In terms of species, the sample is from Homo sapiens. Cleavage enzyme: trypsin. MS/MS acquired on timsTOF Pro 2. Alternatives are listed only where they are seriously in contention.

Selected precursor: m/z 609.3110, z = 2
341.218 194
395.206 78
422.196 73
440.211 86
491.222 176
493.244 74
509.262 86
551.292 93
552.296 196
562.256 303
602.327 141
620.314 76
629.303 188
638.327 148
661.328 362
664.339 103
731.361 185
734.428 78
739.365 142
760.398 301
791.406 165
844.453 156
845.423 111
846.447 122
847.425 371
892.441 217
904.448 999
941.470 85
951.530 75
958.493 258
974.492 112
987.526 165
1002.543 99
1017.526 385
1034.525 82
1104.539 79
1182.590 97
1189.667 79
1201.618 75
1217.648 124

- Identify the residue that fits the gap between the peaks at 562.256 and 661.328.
  Between the peaks lies a gap of 99.072, matching valine (V), for which the residue mass is 99.068.

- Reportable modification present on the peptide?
  No, none to report.

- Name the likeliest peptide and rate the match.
  EALGSVVAHSTF
Conf.: 0.99

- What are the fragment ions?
  440.21 b(5)-H2O
491.22 y(4)
509.26 y(10) 2+
562.26 y(5)
661.33 y(6)
760.40 y(7)
846.45 b(9)-H2O
847.43 y(8)
904.45 y(9)
1017.53 y(10)
1034.53 b(11)-H2O

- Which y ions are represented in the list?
  y4, y5, y6, y7, y8, y9 and y10.

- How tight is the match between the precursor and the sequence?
  Calculated m/z: 609.3117; error: -1.1 ppm.

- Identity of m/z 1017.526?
  You are looking at y(10) at m/z 1017.526, which corresponds to the last 10 residues (LGSVVAHSTF), charge 1+.